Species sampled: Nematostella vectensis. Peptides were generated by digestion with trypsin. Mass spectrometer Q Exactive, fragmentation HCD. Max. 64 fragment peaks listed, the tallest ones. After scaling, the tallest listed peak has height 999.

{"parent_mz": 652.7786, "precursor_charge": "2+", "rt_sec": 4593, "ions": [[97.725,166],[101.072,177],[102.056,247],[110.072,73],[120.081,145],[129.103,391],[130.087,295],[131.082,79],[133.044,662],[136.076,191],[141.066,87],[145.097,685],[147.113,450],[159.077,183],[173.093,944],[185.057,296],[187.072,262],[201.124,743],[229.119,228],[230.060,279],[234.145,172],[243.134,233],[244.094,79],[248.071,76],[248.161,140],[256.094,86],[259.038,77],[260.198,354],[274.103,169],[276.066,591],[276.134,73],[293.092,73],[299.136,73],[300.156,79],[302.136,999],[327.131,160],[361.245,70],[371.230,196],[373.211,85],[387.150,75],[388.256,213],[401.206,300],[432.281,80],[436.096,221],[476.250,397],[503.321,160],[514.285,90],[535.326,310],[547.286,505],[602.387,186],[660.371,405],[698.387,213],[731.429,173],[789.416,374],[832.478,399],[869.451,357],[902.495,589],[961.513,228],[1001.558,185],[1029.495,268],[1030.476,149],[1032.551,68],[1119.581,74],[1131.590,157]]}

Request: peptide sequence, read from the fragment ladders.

A precursor at m/z 652.7786 with charge 2+ means a neutral mass of 1303.543 Da.

y-ion ladder, read starting at the C-terminus, from H2O plus a proton (19.018):
y1 147.113: +128.095 = K
y2 260.198: +113.085 = L/I
y3 388.256: +128.058 = Q
y4 535.326: +147.070 = F
y5 698.387: +163.061 = Y
y7 869.451: +171.064 = a gap that fits G + N (order open)
y8 1029.495: +160.044 = C(+57.02)
Last y -> MH+ (whole peptide): 275.05 = a gap that fits C(+57.02) + D (order open)

b ladder as read from the N-terminus, with a proton (1.007) as the base:
b2 276.066: +275.059 = a gap that fits C(+57.02) + D (order open)
b3 436.096: +160.030 = C(+57.02)

What the steps support is [275.059]C(+57.02)[171.064]YFQLK; they leave the rest open. Mass does not tell L from I, so L stands for either.

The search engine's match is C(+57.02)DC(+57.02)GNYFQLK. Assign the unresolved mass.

The gap of 275.059 is C(+57.02)D, calculated 275.058.
The gap of 171.064 is GN, calculated 171.064.
The whole peptide comes to 1303.533 Da, against 1303.543 measured.

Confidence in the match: 0.99
Interpreted peaks: immonium Q (101.072) | immonium F (120.081) | y1-H2O (129.103) | y1-NH3 (130.087) | a1 (133.044) | immonium Y (136.076) | y1 (147.113) | a2 (248.071) | y2 (260.198) | b2 (276.066) | y3-NH3 (371.230) | y3 (388.256) | b3 (436.096) | y4 (535.326) | y5 (698.387) | y7 (869.451) | y8 (1029.495)